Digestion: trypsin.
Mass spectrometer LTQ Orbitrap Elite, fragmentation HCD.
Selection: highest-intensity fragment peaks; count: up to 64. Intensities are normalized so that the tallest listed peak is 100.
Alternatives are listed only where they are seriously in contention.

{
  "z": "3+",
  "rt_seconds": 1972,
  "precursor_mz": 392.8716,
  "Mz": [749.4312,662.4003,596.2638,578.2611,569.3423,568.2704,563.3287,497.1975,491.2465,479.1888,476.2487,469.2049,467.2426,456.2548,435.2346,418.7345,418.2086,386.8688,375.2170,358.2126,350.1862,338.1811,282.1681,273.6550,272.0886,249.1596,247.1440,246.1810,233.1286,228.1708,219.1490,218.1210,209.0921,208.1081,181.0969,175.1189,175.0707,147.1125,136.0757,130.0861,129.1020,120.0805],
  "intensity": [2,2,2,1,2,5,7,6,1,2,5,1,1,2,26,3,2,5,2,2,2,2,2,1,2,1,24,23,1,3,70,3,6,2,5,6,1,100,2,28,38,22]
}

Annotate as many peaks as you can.
175.1189  y1+ +R
338.1811  y2+ +Y
435.2346  y3+ +P
218.1210  y3++
563.3287  y4+ +K
282.1681  y4++
662.4003  y5+ +V
749.4312  y6+ +S
375.2170  y6++
418.7345  y7++ +S
476.2487  y8++ +D
350.1862  y9+++ +P
418.2086  y3-NH3+
273.6550  y4-NH3++
467.2426  y8-H2O++
208.1081  b2-H2O+
209.0921  b2-NH3+
497.1975  b5-H2O+
596.2638  b6-H2O+
386.8688  precursor-H2O+++
136.0757  imm Y

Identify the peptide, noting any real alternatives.
QPDSSVKPYR (secure, 99%)